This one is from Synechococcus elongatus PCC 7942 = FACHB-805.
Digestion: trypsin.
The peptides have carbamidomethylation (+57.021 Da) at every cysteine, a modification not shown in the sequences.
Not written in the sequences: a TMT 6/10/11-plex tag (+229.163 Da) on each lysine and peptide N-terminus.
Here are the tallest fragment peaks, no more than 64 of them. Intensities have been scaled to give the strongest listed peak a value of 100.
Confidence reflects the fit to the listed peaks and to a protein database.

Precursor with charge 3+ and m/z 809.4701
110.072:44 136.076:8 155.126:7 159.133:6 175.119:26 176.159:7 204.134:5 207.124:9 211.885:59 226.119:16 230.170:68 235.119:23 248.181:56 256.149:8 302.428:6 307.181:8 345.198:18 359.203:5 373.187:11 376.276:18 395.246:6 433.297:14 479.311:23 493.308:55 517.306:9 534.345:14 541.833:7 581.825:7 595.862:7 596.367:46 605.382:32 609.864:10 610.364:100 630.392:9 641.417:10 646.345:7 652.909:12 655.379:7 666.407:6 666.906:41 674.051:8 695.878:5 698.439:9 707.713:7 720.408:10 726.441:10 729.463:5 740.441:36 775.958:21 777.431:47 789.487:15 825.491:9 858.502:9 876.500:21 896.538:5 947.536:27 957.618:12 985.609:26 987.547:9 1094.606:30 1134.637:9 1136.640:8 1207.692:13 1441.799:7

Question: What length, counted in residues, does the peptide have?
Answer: 17 amino acid residues.

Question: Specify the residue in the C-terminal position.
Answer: K = lysine.

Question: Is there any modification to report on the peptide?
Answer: No, nothing to report.

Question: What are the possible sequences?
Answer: {"DSKPVPHLFAVGDATGK": "confident"}

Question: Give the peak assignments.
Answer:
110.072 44 immonium H
136.076 8 unknown
155.126 7 unknown
159.133 6 unknown
175.119 26 unknown
176.159 7 unknown
204.134 5 unknown
207.124 9 int. PH-CO
211.885 59 unknown
226.119 16 unknown
230.170 68 whole tag
235.119 23 int. PH
248.181 56 unknown
256.149 8 unknown
302.428 6 unknown
307.181 8 unknown
345.198 18 b1
359.203 5 unknown
373.187 11 unknown
376.276 18 y1
395.246 6 b3^2
433.297 14 y2
479.311 23 unknown
493.308 55 b5^2
517.306 9 unknown
534.345 14 y3
541.833 7 b6^2
581.825 7 unknown
595.862 7 unknown
596.367 46 unknown
605.382 32 y4
609.864 10 unknown
610.364 100 b7^2
630.392 9 unknown
641.417 10 int. SKPV
646.345 7 unknown
652.909 12 unknown
655.379 7 unknown
666.407 6 unknown
666.906 41 b8^2
674.051 8 unknown
695.878 5 unknown
698.439 9 unknown
707.713 7 unknown
720.408 10 y5
726.441 10 unknown
729.463 5 unknown
740.441 36 b9^2
775.958 21 b10^2
777.431 47 y6
789.487 15 b3
825.491 9 b11^2
858.502 9 unknown
876.500 21 y7
896.538 5 unknown
947.536 27 y8
957.618 12 a5
985.609 26 b5
987.547 9 unknown
1094.606 30 y9
1134.637 9 unknown
1136.640 8 unknown
1207.692 13 y10
1441.799 7 y12

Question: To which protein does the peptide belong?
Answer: Dihydrolipoyl dehydrogenase (Synpcc7942_1198, Q31NZ1), residues 312 to 328 (shared; other genes: 2).

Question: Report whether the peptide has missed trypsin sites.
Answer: None were missed.

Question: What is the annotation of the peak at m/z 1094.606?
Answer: m/z 1094.606 is due to y9, that is, the last 9 residues (FAVGDATGK), charge 1+.